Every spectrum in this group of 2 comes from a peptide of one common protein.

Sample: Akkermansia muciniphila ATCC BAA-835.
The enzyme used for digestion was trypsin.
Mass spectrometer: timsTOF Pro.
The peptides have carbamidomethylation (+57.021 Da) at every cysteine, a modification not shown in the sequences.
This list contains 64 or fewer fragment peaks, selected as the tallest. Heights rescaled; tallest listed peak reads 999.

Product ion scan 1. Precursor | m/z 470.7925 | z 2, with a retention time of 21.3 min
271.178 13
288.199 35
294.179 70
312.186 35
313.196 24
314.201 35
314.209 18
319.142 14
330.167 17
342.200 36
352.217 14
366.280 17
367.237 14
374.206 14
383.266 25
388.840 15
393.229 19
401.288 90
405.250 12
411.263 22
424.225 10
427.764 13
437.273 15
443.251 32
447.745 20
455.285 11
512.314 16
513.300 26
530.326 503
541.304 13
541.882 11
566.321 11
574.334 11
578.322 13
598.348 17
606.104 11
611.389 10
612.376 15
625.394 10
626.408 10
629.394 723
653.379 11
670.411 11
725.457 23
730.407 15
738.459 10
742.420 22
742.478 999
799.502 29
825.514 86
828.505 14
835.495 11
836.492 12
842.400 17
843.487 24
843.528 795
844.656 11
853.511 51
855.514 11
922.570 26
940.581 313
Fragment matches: 288.199 y2; 401.288 y3; 530.326 y4; 629.394 y5; 742.478 y6; 843.528 y7; 312.186 b3; 411.263 b4; 653.379 b6; 271.178 y2-NH3; 512.314 y4-H2O; 513.300 y4-NH3; 611.389 y5-H2O; 612.376 y5-NH3; 725.457 y6-NH3; 825.514 y7-H2O; 294.179 b3-H2O; 383.266 a4; 940.581 precursor; 342.200 internal-LVE; 455.285 internal-LVEL
Peptide: PTLVELLR (0.99)

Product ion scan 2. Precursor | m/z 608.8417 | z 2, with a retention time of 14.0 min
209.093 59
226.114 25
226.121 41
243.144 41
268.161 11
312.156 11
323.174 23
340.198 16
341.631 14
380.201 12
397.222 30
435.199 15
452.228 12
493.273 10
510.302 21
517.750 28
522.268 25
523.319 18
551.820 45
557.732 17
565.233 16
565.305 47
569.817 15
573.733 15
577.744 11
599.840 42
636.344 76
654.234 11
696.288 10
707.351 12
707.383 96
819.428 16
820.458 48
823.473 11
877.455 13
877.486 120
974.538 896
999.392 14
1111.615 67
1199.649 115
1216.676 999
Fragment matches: 452.228 y3; 565.305 y4; 636.344 y5; 707.383 y6; 820.458 y7; 877.486 y8; 974.538 y9; 551.820 y10^2+; 243.144 b2; 340.198 b3; 397.222 b4; 510.302 b5; 435.199 y3-NH3; 226.121 b2-NH3; 323.174 b3-NH3; 493.273 b5-NH3; 599.840 precursor-H2O^2+; 1216.676 precursor; 523.319 internal-PGLAAL
Peptide: NKPGLAALNYR (0.99)

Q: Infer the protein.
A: TPR repeat-containing protein (Amuc_1776, B2UMN8).

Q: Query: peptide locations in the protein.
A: PTLVELLR (190-197), NKPGLAALNYR (629-639).

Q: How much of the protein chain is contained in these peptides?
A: The coverage comes to 19 of 804 residues, or 2%.